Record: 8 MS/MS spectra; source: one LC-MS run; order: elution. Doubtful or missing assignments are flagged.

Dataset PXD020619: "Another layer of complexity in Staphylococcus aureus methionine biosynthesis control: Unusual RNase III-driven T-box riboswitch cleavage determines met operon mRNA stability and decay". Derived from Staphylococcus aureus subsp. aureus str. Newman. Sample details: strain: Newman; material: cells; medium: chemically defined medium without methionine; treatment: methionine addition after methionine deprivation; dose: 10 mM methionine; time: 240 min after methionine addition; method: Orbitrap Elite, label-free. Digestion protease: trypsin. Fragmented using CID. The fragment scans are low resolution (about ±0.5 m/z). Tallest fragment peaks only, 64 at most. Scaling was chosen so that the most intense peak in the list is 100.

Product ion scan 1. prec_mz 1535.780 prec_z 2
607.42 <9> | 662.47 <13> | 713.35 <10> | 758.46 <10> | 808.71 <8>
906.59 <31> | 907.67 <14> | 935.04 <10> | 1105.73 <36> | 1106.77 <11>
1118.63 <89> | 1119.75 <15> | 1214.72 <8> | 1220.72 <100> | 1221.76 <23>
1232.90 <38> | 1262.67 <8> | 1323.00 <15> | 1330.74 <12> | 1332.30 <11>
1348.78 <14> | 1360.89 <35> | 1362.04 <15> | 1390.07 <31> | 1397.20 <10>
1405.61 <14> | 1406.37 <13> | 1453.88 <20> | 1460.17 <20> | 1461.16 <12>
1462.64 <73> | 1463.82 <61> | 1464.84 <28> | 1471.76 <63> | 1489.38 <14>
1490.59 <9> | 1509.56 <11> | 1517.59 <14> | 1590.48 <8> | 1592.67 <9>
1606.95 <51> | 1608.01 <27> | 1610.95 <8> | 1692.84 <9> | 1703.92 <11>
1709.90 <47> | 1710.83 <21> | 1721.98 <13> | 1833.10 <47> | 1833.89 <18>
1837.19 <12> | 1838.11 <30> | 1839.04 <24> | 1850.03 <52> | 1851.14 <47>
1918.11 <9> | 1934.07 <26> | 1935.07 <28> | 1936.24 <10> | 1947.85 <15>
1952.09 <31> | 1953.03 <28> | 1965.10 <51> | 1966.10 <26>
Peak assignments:
607.42,y5
662.47,b5
758.46,b6-NH3
906.59,y8
907.67,y8 M+1
1105.73,b9
1106.77,b9 M+1
1118.63,y10
1119.75,y10 M+1
1214.72,y11-H2O
1220.72,b10
1221.76,b10 M+1
1232.90,y11
1330.74,b11-H2O
1332.30,b23++
1348.78,b11
1360.89,y12
1362.04,y12 M+1
1390.07,y24++
1462.64,b25++ or y25-H2O++
1606.95,y14
1608.01,y14 M+1
1610.95,b13
1692.84,b14-NH3
1709.90,b14
1710.83,b14 M+1
1721.98,y15
1833.10,y16-NH3
1838.11,b15
1839.04,b15 M+1
1850.03,y16
1851.14,y16 M+1
1934.07,b16-H2O
1952.09,b16
1953.03,b16 M+1
1965.10,y17
1966.10,y17 M+1
Top hit: KYLQEIC(+57.02)AVDQDFVKNPDVTVEAFLK with an M+1 precursor
Posterior probability: 0.90
Alternatives: KYLQEIC(+57.02)AVDQ(+0.98)DFVKNPDVTVEAFLK, probability 0.05
Either deamidation, or the instrument picked a heavier isotope.
Mods: carbamidomethylation on C7; Monoisotopic mass: 3068.5529 Da; Intensity explained: 71%; Bonds covered: 13 of 25; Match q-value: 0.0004; From protein: Elongation factor Ts (tsf, A6QGF7); Position in protein: 234-259; Organism: Staphylococcus aureus

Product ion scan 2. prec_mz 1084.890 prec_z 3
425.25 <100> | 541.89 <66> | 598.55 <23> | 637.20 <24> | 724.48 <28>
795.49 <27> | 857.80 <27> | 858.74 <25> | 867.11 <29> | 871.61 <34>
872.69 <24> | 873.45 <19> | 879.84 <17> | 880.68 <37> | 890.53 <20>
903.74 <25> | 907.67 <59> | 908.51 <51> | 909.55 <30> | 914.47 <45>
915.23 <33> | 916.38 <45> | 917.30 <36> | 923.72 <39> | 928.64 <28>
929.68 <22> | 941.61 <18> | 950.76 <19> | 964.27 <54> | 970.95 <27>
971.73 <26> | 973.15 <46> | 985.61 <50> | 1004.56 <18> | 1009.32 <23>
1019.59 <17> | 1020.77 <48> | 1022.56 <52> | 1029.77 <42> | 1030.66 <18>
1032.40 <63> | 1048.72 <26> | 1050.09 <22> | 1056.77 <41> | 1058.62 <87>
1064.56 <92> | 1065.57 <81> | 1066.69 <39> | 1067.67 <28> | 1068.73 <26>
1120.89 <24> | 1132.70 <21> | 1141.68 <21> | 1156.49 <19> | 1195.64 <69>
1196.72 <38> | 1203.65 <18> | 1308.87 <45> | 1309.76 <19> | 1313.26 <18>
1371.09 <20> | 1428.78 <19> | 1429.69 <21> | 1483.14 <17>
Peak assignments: nothing assigned
Top hit: none found

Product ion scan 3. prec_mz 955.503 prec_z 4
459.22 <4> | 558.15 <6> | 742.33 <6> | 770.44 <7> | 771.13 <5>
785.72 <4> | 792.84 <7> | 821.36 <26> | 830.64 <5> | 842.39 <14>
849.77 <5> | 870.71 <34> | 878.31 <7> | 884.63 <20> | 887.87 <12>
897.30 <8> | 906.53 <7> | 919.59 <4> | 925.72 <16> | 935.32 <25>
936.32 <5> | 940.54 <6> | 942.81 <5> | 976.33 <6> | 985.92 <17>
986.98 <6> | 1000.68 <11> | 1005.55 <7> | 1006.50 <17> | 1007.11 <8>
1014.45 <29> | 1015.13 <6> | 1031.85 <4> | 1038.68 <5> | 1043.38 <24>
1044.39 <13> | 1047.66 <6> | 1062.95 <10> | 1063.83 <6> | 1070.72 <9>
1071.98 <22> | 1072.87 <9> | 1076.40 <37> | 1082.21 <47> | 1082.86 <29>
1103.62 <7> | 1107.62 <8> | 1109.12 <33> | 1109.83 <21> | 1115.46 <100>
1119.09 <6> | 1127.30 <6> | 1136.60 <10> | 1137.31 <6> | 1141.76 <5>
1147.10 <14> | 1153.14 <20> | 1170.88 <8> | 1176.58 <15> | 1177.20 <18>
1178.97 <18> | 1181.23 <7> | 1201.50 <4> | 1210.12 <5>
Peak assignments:
459.22,b4-H2O
842.39,y8-H2O or y16++
906.53,y17++
925.72,b15++
985.92,y19++
1006.50,y27+++
1043.38,y20++
1082.21,y29+++
1107.62,y21++
1181.23,y22++
Top hit: EYAIVNLDQLNK(+57.02)FEDGTEVTPALLVESGVVKNEK
Posterior probability: 0.10
Alternatives: EYAIVNLD(+57.02)QLNKFEDGTEVTPALLVESGVVKNEK, probability 0.10; EYAIVNLDQLNKFEDGTEVTPALLVESGVVK(+57.02)NEK, probability 0.05
These differ only in where the modification sits.

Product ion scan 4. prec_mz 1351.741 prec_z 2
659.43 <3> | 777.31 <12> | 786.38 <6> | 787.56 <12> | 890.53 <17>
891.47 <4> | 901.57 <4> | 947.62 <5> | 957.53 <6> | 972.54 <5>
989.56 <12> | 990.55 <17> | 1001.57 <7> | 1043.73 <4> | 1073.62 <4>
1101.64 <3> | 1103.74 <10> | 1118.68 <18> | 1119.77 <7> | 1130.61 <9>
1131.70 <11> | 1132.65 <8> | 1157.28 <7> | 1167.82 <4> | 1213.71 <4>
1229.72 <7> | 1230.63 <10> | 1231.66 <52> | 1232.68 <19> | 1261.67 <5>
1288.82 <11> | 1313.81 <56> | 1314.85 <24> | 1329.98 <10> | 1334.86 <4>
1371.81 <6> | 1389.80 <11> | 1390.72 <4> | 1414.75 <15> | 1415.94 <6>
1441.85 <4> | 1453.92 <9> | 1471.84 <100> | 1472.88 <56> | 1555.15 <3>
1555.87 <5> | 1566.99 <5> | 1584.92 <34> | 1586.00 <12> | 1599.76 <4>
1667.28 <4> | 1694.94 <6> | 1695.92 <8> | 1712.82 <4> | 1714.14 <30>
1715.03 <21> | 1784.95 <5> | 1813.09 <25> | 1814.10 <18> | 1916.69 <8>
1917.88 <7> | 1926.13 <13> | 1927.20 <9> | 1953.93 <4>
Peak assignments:
777.31,b6
890.53,b7
891.47,b7 M+1
989.56,b8
990.55,y9
1101.64,b9-NH3
1103.74,y10
1118.68,b9
1119.77,b9 M+1
1213.71,b10-H2O
1231.66,b10
1232.68,b10 M+1
1288.82,b11
1313.81,y12
1314.85,y12 M+1
1371.81,b12-H2O
1389.80,b12
1390.72,b12 M+1
1414.75,y13
1415.94,y13 M+1
1453.92,y14-H2O
1471.84,y14
1472.88,y14 M+1
1566.99,y15-H2O
1584.92,y15
1586.00,y15 M+1
1694.94,b15-H2O
1695.92,b15-NH3
1714.14,y16
1715.03,y16 M+1
1813.09,y17
1814.10,y17 M+1
1926.13,y18
1927.20,y18 M+1
Top hit: (+57.02)-VKDYVDIVEIGTPIIYNEGLPAVK
Posterior probability: 0.20
Alternatives: VK(+57.02)DYVDIVEIGTPIIYNEGLPAVK, probability 0.10
These differ only in where the modification sits.

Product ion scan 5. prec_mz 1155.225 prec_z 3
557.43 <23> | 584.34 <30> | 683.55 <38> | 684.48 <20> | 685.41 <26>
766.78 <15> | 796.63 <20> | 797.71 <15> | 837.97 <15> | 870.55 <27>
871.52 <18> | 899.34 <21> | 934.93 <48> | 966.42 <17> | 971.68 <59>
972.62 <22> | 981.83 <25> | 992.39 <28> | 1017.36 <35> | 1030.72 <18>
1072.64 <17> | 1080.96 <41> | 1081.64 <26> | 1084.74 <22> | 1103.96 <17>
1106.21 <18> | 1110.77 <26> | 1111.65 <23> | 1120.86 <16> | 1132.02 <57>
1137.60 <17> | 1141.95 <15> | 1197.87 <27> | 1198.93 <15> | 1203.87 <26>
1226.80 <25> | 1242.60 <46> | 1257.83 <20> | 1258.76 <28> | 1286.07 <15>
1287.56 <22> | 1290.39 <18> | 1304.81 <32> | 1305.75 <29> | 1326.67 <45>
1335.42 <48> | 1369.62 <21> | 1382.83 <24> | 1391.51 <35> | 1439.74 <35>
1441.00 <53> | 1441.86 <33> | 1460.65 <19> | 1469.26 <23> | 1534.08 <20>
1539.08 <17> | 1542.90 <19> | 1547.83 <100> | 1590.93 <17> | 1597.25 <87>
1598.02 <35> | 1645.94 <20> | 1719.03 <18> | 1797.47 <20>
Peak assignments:
584.34,y6
683.55,y7
684.48,y7 M+1
796.63,y8
966.42,b18++ or y19-H2O++
981.83,y10
1030.72,b19-H2O++
1080.96,y21++
1103.96,b20++
1110.77,y11
1111.65,y11 M+1
1257.83,y12
1290.39,b23-H2O++
1304.81,b11
1305.75,b11 M+1
1391.51,b25++
1441.00,b26++
1469.26,b27++
1534.08,y14
1590.93,y15
1719.03,y17
Top hit: (+57.02)-GQYGDVHIEFTPNETGAGFEFENAIVGGVVPR
Posterior probability: 0.20
Alternatives: GQYGDVH(+57.02)IEFTPNETGAGFEFENAIVGGVVPR, probability 0.10; GQYGDVHIE(+57.02)FTPNETGAGFEFENAIVGGVVPR, probability 0.05
These differ only in where the modification sits.

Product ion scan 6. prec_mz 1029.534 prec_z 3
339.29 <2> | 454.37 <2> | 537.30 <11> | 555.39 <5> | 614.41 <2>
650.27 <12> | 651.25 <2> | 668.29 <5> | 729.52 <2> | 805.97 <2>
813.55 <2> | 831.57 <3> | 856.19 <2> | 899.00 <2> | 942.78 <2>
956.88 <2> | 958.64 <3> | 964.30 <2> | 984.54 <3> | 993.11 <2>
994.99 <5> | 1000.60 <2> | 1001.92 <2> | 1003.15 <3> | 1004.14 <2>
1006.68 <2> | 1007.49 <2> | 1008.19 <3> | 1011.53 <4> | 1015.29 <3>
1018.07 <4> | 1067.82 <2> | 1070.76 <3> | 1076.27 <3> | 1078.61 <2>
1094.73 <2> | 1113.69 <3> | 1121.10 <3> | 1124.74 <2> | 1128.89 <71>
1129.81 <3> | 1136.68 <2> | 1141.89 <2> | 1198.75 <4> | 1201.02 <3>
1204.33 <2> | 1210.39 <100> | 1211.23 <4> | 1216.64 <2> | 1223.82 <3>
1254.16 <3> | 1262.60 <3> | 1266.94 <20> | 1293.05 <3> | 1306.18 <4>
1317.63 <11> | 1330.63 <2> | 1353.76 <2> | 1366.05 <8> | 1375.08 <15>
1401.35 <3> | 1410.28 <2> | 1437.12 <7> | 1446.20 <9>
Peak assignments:
339.29,b4
454.37,b5
537.30,b6-H2O
555.39,b6
650.27,b7-H2O
651.25,b7-H2O M+1
668.29,b7
813.55,b8-H2O
831.57,b8
1070.76,y9
1128.89,y19++
1210.39,y20++
1266.94,y21++
1317.63,y22++
1375.08,y23++
1401.35,y24-H2O++
1446.20,y25++
Top hit: (+26.02)-VAAADTIYPFTQAENVWLPNKNDIIEK
Posterior probability: 0.40

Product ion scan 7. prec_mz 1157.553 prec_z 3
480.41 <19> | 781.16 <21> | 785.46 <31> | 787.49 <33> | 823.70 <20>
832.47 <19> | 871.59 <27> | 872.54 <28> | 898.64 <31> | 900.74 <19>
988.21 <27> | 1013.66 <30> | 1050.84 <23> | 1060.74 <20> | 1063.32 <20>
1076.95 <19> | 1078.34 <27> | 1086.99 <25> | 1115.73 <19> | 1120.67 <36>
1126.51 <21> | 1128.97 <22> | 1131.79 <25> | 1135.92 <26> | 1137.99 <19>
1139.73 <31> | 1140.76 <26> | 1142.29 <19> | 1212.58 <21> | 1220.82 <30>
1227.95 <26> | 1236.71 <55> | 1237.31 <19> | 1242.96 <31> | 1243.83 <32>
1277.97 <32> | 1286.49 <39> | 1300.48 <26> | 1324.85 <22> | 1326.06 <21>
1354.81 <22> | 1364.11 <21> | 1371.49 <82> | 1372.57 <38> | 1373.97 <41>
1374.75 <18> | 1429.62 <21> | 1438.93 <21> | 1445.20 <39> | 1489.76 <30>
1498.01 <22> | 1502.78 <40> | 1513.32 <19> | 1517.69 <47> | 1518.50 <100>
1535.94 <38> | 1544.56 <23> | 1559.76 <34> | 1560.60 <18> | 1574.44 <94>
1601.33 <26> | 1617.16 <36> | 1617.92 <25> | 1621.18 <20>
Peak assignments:
480.41,y4
787.49,b7 or y14++
1013.66,y18++
1086.99,y19++
1236.71,y22++
1286.49,y23++
1371.49,y25++
1438.93,b26++
1502.78,y13
1559.76,y28++
1617.16,y29++
Top hit: (+26.02)-VLNDDFGLVEGLM(+15.99)TTIHAYTGDQNTQDAPHR
Posterior probability: 0.35

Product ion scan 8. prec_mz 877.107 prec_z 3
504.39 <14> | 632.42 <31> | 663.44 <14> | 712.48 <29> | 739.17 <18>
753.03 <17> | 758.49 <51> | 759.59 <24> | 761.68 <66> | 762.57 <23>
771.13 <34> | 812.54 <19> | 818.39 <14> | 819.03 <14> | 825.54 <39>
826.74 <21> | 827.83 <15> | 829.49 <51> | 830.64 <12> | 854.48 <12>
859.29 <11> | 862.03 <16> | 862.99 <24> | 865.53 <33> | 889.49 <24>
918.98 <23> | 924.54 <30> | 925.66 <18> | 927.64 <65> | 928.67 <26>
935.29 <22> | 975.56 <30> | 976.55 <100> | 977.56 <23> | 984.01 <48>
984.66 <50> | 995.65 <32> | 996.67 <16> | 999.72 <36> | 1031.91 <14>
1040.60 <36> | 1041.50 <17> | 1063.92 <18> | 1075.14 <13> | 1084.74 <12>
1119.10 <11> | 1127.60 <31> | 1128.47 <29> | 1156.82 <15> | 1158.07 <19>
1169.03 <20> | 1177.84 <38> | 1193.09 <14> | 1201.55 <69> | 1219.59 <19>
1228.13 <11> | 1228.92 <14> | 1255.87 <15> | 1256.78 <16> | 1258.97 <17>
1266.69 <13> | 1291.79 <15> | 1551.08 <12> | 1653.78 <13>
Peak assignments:
504.39,y4
632.42,y5
663.44,b6
739.17,y12++
758.49,b7-H2O
759.59,b7-H2O M+1
761.68,y6
762.57,y6 M+1
771.13,b13++
812.54,y13++
862.03,b15-H2O++
862.99,y14++
889.49,y7
927.64,y15++
935.29,b16++
976.55,y8
977.56,y8 M+1
984.01,y16++
999.72,b17++
1040.60,y17++
1063.92,b18++
1127.60,y19++
1177.84,b20++
1201.55,y20++
1228.13,b21++
1258.97,y21++
1291.79,y11
1653.78,b14
Top hit: IDFSSILETFK(+57.02)DSLSQEQEVTR
Posterior probability: 0.75
Alternatives: IDFSSILETFKD(+57.02)SLSQEQEVTR, probability 0.10
These differ only in where the modification sits.
From protein: Bacterial non-heme ferritin (ftnA, Q99SZ3); Position in protein: 78-99; Organism: Staphylococcus aureus